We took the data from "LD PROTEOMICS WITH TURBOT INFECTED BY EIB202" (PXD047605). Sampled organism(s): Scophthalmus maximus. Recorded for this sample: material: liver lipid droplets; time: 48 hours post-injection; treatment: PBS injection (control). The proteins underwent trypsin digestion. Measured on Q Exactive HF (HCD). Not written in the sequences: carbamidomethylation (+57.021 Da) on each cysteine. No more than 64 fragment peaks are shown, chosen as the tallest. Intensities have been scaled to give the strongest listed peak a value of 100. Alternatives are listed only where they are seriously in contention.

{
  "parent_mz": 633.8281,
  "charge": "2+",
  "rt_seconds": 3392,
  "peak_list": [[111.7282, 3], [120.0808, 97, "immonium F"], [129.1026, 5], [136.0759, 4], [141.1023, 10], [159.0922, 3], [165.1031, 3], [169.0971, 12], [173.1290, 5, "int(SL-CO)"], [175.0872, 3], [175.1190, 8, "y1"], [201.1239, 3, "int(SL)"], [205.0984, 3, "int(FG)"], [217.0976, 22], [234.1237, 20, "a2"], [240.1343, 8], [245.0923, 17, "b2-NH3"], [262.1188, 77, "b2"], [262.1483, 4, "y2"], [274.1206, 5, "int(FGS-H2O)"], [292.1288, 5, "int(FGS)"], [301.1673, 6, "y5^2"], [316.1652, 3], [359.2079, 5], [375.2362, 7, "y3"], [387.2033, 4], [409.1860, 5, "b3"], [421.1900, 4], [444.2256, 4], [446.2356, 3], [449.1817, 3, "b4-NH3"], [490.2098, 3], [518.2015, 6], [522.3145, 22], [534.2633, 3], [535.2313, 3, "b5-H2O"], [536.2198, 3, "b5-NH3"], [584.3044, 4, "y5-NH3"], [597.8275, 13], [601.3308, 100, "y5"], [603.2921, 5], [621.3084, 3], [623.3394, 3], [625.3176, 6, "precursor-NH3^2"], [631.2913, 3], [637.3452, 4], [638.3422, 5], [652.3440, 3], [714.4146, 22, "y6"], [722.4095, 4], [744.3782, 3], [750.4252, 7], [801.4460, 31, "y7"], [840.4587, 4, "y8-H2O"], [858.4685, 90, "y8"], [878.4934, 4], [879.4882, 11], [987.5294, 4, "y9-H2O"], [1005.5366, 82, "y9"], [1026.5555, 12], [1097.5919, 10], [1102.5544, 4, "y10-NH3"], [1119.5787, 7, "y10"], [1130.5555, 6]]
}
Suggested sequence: FNFGSLPELSR [99%]
Chemical formula: C58H87N15O17; Theoretical neutral mass: 1265.6404 Da; Mass error: +1.0 ppm; Bonds covered: 9 of 10; Residues the ladder does not order: P7-E8